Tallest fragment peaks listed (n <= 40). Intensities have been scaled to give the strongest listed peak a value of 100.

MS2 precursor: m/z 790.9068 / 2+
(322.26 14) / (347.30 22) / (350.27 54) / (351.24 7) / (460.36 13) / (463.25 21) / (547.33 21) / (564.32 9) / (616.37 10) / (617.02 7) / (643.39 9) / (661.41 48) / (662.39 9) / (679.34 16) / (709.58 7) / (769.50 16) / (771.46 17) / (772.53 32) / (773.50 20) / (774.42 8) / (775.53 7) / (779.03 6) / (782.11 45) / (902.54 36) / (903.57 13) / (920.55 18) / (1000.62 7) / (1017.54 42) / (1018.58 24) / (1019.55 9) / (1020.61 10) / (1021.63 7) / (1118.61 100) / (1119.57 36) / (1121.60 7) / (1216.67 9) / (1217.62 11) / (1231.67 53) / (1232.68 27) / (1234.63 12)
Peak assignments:
347.30 y3 +ATR
460.36 y4 +I
547.33 y5 +S
661.41 y6 +N
902.54 y8 +LQ
1017.54 y9 +D
1118.61 y10 +T
1231.67 y11 +I
616.37 y11++
709.58 y12++ +W
350.27 b2 +YW
463.25 b3 +I
564.32 b4 +T
679.34 b5 +D
920.55 b7 +LQ
1121.60 b9 +NS
1234.63 b10 +I
643.39 y6-H2O
771.46 y7-H2O
1000.62 y9-NH3
1216.67 b10-H2O
1217.62 b10-NH3
322.26 a2
782.11 precursor-H2O++
351.24 b2 iso1
662.39 y6 iso1
903.57 y8 iso1
1018.58 y9 iso1
1119.57 y10 iso1
1232.68 y11 iso1
Peptide candidates:
* YWITDLQNSIATR 0.99
Modifications: none; Formula: C71H109N19O22; Monoisotopic mass: 1579.7995 Da; Intensity explained: 85%; Cleavages seen: 9 of 12; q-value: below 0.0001

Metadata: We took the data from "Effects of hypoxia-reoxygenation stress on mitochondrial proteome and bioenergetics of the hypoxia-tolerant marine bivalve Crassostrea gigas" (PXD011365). Sample origin: Magallana gigas. Experimental condition: material: gill mitochondria; extract: phosphoprotein-enriched mitochondrial proteins. The protease here was trypsin. Low-resolution MS/MS; allow 0.5 m/z on fragment masses.